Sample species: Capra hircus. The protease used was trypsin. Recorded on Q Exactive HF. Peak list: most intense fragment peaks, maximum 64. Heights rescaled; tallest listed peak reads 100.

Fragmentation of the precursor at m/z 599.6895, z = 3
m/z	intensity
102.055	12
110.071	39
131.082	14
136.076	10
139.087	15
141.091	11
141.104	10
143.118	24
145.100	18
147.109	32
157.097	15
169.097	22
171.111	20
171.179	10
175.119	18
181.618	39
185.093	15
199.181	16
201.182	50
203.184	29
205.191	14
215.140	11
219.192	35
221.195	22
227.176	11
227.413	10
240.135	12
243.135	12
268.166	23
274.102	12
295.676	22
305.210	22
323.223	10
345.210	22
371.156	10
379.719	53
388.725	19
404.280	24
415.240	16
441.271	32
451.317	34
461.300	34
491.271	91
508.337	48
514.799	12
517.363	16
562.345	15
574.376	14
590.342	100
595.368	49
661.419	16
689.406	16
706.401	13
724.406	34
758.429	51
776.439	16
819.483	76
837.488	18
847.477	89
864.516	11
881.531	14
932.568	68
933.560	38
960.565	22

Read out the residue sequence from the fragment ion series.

The neutral mass is 1796.047 Da for the 3+ precursor at m/z 599.6895.

y series, read from the C-terminus, beginning at water plus a proton (19.018):
y1 451.317: +432.299 = K(+304.21)
y2 508.337: +57.020 = G
y3 595.368: +87.031 = S
y4 724.406: +129.038 = E
y5 837.488: +113.082 = L/I
Intact peptide (MH+) less the final y ion: 959.57 = an unresolved gap

b series, N-terminal residue first, counted from a proton (1.007):
b1 491.271: +490.264 = E(+57.02) with the terminal +304.21
b2 590.342: +99.071 = V
b3 689.406: +99.064 = V
b4 776.439: +87.033 = S
b5 847.477: +71.038 = A
b6 960.565: +113.088 = L/I

[iTRAQ8plex]-E[Carbamidomethyl]VVSAIIESGK[iTRAQ8plex] is the matched peptide, and its calculated mass is 1796.050 Da. Caveat: nothing in these steps tells L from I.

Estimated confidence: 90%
Annotation:
- b2, 590.342
- b1, 491.271
- b5, 847.477
- y5-H2O, 819.483
- y6-H2O, 932.568
- b4-H2O, 758.429
- y3, 595.368
- y2, 508.337
- y6-NH3, 933.560
- y4, 724.406
- y1, 451.317
- b6, 960.565
- intact tag, 305.210
- y5, 837.488
- internal II-CO, 199.181
- b4, 776.439
- a3, 661.419
- b3, 689.406
- a2, 562.345
- y4-H2O, 706.401
- Imm-E, 102.055
- internal IE, 243.135
- internal ESG, 274.102
- internal IE-CO, 215.140
- internal II, 227.176